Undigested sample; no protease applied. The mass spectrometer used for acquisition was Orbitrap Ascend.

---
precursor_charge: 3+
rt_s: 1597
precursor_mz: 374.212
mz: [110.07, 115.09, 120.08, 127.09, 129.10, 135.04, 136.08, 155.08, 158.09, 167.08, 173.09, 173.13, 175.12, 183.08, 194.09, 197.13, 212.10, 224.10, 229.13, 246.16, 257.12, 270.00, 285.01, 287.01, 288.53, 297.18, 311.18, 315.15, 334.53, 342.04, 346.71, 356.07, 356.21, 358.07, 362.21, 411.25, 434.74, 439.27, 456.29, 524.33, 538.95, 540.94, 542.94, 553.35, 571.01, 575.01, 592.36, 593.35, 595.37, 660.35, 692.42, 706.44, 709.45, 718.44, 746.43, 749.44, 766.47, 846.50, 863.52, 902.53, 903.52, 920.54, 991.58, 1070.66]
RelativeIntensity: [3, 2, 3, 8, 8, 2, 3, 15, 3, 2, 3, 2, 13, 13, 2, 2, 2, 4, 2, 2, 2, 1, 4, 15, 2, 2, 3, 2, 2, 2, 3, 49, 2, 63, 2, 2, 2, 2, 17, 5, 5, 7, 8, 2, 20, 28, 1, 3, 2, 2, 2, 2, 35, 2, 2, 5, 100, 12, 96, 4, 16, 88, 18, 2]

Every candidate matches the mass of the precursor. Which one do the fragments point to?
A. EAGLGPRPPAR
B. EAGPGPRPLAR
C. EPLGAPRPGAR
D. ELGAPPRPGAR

EAGPGPRPLAR, option B.

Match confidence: 99%
Identified fragments: 127.09 is int. GP-28; 155.08 is int. GP; 158.09 is y1-17; 173.09 is a2; 175.12 is y1; 183.08 is b2-18; 212.10 is int. GPG; 229.13 is y2-17; 246.16 is y2; 311.18 is int. GPR; 346.71 is y6-17^2; 439.27 is y4-17; 456.29 is y4; 595.37 is y5-17; 692.42 is y6-17; 709.45 is y6; 749.44 is y7-17; 766.47 is y7; 846.50 is y8-17; 863.52 is y8; 903.52 is y9-17; 920.54 is y9; 991.58 is y10